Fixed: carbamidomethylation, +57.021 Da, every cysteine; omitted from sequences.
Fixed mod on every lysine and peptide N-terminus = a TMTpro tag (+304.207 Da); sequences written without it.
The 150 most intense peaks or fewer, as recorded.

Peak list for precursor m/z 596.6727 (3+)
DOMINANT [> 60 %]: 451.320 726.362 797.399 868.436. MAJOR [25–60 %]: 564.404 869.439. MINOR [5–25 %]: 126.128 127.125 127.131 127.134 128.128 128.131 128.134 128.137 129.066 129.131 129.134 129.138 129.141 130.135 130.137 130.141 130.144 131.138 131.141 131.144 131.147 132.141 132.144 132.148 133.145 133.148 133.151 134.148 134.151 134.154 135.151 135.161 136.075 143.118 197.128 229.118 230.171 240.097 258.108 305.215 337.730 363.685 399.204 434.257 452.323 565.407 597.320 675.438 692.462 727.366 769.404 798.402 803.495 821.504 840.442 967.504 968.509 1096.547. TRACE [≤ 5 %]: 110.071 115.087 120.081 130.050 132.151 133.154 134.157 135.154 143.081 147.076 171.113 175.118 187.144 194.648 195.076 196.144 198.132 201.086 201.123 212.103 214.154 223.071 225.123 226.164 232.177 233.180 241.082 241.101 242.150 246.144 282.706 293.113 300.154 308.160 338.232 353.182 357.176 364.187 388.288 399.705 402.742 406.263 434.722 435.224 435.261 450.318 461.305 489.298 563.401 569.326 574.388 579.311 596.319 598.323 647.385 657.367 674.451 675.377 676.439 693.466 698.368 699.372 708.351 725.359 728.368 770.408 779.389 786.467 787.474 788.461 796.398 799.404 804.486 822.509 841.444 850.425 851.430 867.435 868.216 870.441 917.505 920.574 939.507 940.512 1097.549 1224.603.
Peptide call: EYEAAVEQLK
Posterior probability: 99%
Error: +0.0 ppm | Share of listed intensity explained: 87% | Bonds covered: 8 of 9 | Precursor neutral mass: 1786.996 Da
Labelled peaks:
- 451.32: y1
- 226.16: y1++
- 564.40: y2
- 282.71: y2++
- 692.46: y3
- 821.50: y4
- 920.57: y5
- 434.26: b1
- 726.36: b3
- 797.40: b4
- 868.44: b5
- 967.50: b6
- 1096.55: b7
- 1224.60: b8
- 674.45: y3-H2O
- 675.44: y3-NH3
- 803.50: y4-H2O
- 804.49: y4-NH3
- 402.74: y4-NH3++
- 579.31: b2-H2O
- 708.35: b3-H2O
- 779.39: b4-H2O
- 850.43: b5-H2O
- 406.26: a1
- 569.33: a2
- 698.37: a3
- 769.40: a4
- 840.44: a5
- 939.51: a6
- 115.09: int(AA-CO)
- 143.08: int(AA)
- 143.12: int(AV-CO)
- 171.11: int(AV)
- 201.09: int(EA)
- 201.12: int(VE-CO)
- 214.15: int(QL-CO)
- 229.12: int(VE)
- 240.10: int(EQ-H2O)
- 242.15: int(QL)
- 258.11: int(EQ)
- 293.11: int(YE)
- 300.15: int(AVE)
- 357.18: int(VEQ)
- 136.08: Imm-Y
- 305.22: tag ion
- 126.13: reporter
- 127.13: reporter
- 127.13: reporter
- 127.13: reporter
- 128.13: reporter
- 128.13: reporter
- 128.13: reporter
- 128.14: reporter
- 129.13: reporter
- 129.13: reporter
- 129.14: reporter
- 129.14: reporter
- 130.14: reporter
- 130.14: reporter
- 130.14: reporter
- 130.14: reporter
- 131.14: reporter
- 131.14: reporter
- 131.14: reporter
- 131.15: reporter
- 132.14: reporter
- 132.14: reporter
- 132.15: reporter
- 132.15: reporter
- 133.15: reporter
- 133.15: reporter
- 133.15: reporter
- 133.15: reporter
- 134.15: reporter
- 134.15: reporter
- 134.15: reporter
- 134.16: reporter
- 135.15: reporter
- 135.15: reporter
- 135.16: reporter
- 241.10: int(EQ-H2O) 13C
- 435.26: b1 13C
- 452.32: y1 13C
- 565.41: y2 13C
- 676.44: y3-NH3 13C
- 693.47: y3 13C
- 699.37: a3 13C
- 727.37: b3 13C
- 728.37: b3 13C2
- 770.41: a4 13C
- 798.40: b4 13C
- 799.40: b4 13C2
- 822.51: y4 13C
- 841.44: a5 13C
- 851.43: b5-H2O 13C
- 869.44: b5 13C
- 870.44: b5 13C2
- 940.51: a6 13C
- 968.51: b6 13C
- 1097.55: b7 13C

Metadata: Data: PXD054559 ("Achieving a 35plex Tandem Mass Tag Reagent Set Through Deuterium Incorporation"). Derived from Homo sapiens. Sample details: material: cells. Proteins were proteolysed with trypsin. MS2 fragmentation method: HCD.